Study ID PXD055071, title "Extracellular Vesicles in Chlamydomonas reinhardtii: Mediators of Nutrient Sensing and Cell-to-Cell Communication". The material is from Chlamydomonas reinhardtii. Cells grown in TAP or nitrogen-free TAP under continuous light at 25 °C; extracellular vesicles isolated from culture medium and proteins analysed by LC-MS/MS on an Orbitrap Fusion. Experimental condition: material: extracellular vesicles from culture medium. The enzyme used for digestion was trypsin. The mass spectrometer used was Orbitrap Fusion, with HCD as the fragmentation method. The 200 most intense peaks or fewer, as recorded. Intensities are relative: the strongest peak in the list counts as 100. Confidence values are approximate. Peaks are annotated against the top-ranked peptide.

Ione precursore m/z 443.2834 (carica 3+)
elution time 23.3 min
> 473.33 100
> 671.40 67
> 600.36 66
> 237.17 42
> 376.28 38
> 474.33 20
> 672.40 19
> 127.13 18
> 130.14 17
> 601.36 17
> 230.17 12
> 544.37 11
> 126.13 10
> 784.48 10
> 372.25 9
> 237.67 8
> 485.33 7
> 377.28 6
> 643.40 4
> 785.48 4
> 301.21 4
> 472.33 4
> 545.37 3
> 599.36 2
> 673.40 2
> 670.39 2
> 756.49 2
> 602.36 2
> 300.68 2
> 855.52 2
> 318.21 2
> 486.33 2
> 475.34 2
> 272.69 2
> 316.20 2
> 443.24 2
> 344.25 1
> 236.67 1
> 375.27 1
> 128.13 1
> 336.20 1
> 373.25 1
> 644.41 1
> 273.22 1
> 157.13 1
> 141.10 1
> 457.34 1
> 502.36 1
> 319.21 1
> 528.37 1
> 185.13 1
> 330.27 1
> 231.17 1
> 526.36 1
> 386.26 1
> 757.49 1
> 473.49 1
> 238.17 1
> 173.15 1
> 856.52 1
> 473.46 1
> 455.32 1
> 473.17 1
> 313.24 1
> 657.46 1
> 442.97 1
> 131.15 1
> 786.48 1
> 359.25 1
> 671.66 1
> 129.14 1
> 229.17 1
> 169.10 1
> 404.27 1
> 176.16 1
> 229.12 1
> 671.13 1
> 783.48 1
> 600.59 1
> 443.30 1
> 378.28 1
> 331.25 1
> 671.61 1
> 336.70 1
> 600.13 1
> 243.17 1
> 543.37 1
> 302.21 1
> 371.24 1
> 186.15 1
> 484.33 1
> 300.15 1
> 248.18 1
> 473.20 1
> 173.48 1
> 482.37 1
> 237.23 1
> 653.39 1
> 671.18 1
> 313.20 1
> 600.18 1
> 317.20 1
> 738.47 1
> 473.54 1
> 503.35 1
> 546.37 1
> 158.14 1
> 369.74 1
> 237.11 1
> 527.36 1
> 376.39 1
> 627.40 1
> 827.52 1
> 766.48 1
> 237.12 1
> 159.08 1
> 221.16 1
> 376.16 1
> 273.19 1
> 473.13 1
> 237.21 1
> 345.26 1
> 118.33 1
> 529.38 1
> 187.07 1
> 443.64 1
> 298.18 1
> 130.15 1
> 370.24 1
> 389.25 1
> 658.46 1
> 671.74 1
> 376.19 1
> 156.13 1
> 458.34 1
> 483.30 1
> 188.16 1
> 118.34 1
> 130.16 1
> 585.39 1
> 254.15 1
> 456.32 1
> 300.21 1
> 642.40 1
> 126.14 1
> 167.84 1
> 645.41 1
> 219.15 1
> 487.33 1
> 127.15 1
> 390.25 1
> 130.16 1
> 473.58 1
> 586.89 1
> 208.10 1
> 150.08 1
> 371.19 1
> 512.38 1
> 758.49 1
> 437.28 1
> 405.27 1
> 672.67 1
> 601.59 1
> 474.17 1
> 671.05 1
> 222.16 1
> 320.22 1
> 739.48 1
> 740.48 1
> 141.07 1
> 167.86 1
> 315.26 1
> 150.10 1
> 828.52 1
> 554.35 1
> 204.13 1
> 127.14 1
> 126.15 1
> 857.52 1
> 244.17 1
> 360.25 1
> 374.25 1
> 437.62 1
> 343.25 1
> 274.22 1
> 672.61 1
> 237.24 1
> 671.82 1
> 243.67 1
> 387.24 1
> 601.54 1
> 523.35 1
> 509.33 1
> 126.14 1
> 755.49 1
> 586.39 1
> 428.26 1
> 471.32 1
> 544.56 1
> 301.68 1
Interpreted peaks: 376.28 = y1 +K[TMT6plex]; 473.33 = y2 +P; 237.17 = y2++; 544.37 = y3 +A; 272.69 = y3++; 657.46 = y4 +L; 301.21 = b1 +[TMT6plex]-A; 372.25 = b2 +A; 485.33 = b3 +L; 600.36 = b4 +D; 671.40 = b5 +A; 784.48 = b6 +L; 855.52 = b7 +A; 359.25 = y1-NH3; 455.32 = y2-H2O; 526.36 = y3-H2O; 653.39 = b5-H2O; 766.48 = b6-H2O; 273.22 = a1; 344.25 = a2; 457.34 = a3; 643.40 = a5; 756.49 = a6; 827.52 = a7; 437.28 = prec-H2O+++; 141.10 = int. AP-CO; 157.13 = int. AL-CO; 159.08 = int. DA-CO; 169.10 = int. AP; 185.13 = int. AL; 187.07 = int. DA; 229.12 = int. LD; 300.15 = int. ALD; 371.19 = int. ALDA; 230.17 = intact tag; 126.13 = reporter ion; 127.13 = reporter ion; 128.13 = reporter ion; 129.14 = reporter ion; 130.14 = reporter ion; 131.15 = reporter ion; 158.14 = int. AL-CO M+1; 231.17 = intact tag M+1; 273.19 = y3++ M+1; 274.22 = a1 M+1; 302.21 = b1 M+1; 360.25 = y1-NH3 M+1; 373.25 = b2 M+1; 374.25 = b2 M+2; 377.28 = y1 M+1; 378.28 = y1 M+2; 437.62 = prec-H2O+++ M+1; 456.32 = y2-H2O M+1; 458.34 = a3 M+1; 486.33 = b3 M+1; 487.33 = b3 M+2; 527.36 = y3-H2O M+1; 545.37 = y3 M+1; 546.37 = y3 M+2; 601.36 = b4 M+1; 602.36 = b4 M+2; 644.41 = a5 M+1; 645.41 = a5 M+2; 658.46 = y4 M+1; 757.49 = a6 M+1; 758.49 = a6 M+2; 785.48 = b6 M+1; 786.48 = b6 M+2; 828.52 = a7 M+1; 856.52 = b7 M+1; 857.52 = b7 M+2
Proposed peptide: [TMT6plex]-AALDALAPK[TMT6plex] (very high)
Modified residues: a TMT 6/10/11-plex tag on the N-terminus and a TMT 6/10/11-plex tag on K9
Precursor mass error: +0.5 ppm
Explained intensity: 82%
From protein: Uncharacterized protein (CHLRE_06g298500v5, A0A2K3DQR9)
Position in protein: 472-480
Organism: Chlamydomonas reinhardtii
Order not fixed by the main ion series: none